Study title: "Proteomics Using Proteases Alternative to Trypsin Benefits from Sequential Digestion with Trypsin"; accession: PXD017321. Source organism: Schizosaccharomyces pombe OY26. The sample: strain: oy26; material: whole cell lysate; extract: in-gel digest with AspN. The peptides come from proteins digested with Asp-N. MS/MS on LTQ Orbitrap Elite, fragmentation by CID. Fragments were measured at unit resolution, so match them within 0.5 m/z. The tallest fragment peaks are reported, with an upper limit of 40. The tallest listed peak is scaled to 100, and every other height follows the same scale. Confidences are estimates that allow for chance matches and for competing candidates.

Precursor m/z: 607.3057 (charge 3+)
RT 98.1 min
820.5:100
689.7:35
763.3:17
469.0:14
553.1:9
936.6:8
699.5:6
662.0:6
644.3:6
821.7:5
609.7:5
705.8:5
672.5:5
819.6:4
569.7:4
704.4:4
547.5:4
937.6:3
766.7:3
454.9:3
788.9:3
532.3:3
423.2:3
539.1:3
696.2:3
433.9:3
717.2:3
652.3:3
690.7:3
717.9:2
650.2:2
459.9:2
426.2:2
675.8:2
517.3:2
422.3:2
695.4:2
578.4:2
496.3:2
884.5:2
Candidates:
  DLHSKELLPAIC(+57.02)FNY, high
Elemental formula: C83H126N20O24S
Precursor error: -1.2 ppm
Identified fragments:
689.7 → b12 2+
763.3 → b13 2+
469.0 → b8 2+
553.1 → b10 2+
936.6 → b8
937.6 → b8 iso1
884.5 → y7